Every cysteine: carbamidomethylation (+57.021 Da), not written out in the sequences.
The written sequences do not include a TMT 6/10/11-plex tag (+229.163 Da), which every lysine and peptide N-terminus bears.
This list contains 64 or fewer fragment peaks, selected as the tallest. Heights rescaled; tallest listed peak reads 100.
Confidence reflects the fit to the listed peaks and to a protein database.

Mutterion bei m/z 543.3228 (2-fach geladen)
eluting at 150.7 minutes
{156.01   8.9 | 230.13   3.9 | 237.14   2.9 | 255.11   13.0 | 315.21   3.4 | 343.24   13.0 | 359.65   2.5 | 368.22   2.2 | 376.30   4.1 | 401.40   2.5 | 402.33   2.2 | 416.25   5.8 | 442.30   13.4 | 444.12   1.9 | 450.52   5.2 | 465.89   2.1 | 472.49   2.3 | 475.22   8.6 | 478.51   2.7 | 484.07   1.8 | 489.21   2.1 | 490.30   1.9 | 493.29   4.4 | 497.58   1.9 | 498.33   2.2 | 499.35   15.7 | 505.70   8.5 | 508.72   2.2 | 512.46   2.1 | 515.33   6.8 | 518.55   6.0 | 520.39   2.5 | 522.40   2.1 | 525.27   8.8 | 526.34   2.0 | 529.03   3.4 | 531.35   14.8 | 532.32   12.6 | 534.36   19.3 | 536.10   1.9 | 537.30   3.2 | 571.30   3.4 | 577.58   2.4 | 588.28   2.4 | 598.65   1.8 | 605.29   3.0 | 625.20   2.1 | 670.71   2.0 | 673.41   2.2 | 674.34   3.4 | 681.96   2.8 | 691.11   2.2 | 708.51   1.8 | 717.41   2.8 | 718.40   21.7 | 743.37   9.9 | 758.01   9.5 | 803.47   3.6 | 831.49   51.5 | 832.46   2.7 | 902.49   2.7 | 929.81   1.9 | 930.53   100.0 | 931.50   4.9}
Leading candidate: IPMFIVH [98%]
Mods: only the fixed ones; Chemical formula: C50[13C]4H85N10[15N]O10S; Calculated monoisotopic mass: 1084.6306 Da; Cleavages seen: 5 of 6; Protein match: Prolyl endopeptidase (PREP, P48147); Termini: one end was not made by the enzyme
Explained peaks:
ion	m/z
b6	930.53
b5	831.49
b4	718.40
precursor-H2O²⁺	534.36
y2	255.11
b1	343.24
y6	743.37
y1	156.01
y4	515.33
b6 13C	931.50
a5	803.47
b3	571.30
a1	315.21
y2-H2O	237.14
b5 13C	832.46
y3	368.22

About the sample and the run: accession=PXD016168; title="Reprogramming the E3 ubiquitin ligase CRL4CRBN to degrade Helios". The material is from Homo sapiens. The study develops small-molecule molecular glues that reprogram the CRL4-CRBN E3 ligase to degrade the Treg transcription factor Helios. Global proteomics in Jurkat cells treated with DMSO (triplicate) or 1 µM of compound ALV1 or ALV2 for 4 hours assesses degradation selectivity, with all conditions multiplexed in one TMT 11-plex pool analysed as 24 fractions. Sample conditions: run type: fraction series; strain: Jurkat; material: cells; health: T-cell acute lymphoblastic leukemia cell line; time: 4 hours; tmt channels: vehicle (DMSO) x3, ALV1 1 µM, ALV2 1 µM; fraction: 4. Digestion of the proteins employed trypsin. Spectra were acquired by CID fragmentation; the instrument was Orbitrap Fusion Lumos. MS2 resolution: low (0.5 m/z tolerance).